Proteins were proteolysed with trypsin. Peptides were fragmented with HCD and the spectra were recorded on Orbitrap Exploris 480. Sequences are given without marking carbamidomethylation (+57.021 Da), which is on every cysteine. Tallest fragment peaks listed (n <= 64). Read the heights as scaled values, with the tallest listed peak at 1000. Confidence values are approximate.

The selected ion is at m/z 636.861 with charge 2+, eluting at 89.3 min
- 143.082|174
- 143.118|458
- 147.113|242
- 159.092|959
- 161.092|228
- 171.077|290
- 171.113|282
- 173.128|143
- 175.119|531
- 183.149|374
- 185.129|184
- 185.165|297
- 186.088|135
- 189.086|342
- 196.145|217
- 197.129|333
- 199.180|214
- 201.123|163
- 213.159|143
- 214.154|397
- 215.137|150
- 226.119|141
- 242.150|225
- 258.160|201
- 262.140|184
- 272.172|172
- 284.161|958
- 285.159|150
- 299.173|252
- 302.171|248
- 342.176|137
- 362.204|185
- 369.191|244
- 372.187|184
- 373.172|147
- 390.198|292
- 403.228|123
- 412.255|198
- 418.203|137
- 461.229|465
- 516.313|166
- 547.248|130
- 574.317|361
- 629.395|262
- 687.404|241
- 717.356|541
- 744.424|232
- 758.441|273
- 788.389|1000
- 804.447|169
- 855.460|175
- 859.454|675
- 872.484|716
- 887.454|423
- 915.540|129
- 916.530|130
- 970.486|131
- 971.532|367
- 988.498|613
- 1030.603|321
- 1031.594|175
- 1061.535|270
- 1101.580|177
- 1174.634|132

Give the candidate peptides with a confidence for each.
1) STLVNALLAQDK [high, 99%]

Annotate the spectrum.
- y1, 147.113
- a2, 161.092
- b2-H2O, 171.077
- b2, 189.086
- y2, 262.140
- b3-H2O, 284.161
- internal-NAL, 299.173
- b3, 302.171
- y3-H2O, 372.187
- y3-NH3, 373.172
- y3, 390.198
- internal-NALL, 412.255
- y5, 574.317
- y6, 687.404
- y7, 758.441
- y8-NH3, 855.460
- y8, 872.484
Another precursor seems to contribute: LSWVAGLEGADR [z=2] - y1 175.119, b2 201.123, y4 418.203, y5 547.248, y7 717.356, y8 788.389, y9 887.454